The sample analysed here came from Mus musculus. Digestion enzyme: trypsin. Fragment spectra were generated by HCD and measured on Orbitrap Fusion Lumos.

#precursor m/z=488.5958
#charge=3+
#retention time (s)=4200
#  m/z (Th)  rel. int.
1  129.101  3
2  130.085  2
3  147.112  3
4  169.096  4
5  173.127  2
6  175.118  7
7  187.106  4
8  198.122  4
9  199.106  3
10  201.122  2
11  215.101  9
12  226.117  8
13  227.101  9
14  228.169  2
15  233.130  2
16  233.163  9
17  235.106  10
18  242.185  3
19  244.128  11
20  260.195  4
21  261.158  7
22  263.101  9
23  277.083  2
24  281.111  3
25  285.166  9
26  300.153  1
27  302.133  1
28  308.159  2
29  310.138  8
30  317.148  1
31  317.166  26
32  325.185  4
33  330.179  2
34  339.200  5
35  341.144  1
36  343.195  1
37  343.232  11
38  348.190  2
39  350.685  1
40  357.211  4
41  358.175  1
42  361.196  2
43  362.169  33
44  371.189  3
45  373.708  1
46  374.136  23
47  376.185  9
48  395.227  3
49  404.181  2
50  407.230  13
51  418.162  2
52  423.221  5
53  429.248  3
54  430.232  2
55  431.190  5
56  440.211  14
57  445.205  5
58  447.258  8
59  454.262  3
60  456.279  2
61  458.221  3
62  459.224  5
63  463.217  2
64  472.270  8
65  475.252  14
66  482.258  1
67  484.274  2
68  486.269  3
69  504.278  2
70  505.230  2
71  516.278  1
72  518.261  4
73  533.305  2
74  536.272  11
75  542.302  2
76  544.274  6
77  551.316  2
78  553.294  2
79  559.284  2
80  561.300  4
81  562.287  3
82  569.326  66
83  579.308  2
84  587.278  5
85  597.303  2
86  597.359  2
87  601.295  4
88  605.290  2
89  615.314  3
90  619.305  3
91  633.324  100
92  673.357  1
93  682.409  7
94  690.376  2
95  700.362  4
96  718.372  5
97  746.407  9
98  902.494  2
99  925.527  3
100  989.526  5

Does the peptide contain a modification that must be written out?
Yes, as follows: formylation on K6 and oxidation on M10.

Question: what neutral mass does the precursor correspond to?
1462.766 Da, the result of (m/z minus 1.00728) times 3.

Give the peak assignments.
y1 +K (147.112); y2 +L (260.195); y3 +M(+15.99) (407.230); y4 +E (536.272); y5 +P (633.324); y5^2 (317.166); y6 +L (746.407); y6^2 (373.708); y7 +K(+27.99) (902.494); y8 +S (989.526); b2 +VD (215.101); b3 +F (362.169); b4 +L (475.252); b5 +S (562.287); b6 +K(+27.99) (718.372); y1-H2O (129.101); y1-NH3 (130.085); y2-H2O (242.185); y3-CH4SO (343.232); y4-H2O (518.261); y5-CH4SO (569.326); y5-H2O (615.314); y5-CH4SO^2 (285.166); y5-H2O^2 (308.159); y6-CH4SO (682.409); y8-CH4SO (925.527); b5-H2O (544.274); b6-H2O (700.362); b6-H2O^2 (350.685); a2 (187.106); a4 (447.258); a6 (690.376); internal LS-CO (173.127); internal PE-CO (199.106); internal LS (201.122); internal SK(+27.99)-H2O (226.117); internal PE (227.101); internal FL-CO (233.163); internal DF-CO (235.106); internal SK(+27.99) (244.128); internal FL (261.158); internal DF (263.101); internal EM(+15.99) (277.083); internal FLS-H2O (330.179); internal LSK(+27.99)-H2O (339.200); internal FLS (348.190); internal LSK(+27.99) (357.211); internal PEM(+15.99) (374.136); internal DFL (376.185); internal SK(+27.99)LP (454.262); internal DFLS (463.217); internal FLSK(+27.99) (504.278)

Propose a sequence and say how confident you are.
VDFLSK(+27.99)LPEM(+15.99)LK - 90%

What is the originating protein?
Glutathione S-transferase class-mu 26 kDa isozyme (P08515, Schistosoma japonicum), residues 120 to 131.

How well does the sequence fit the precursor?
The calculated m/z equals 488.5987; accordingly, the error equals -5.9 ppm.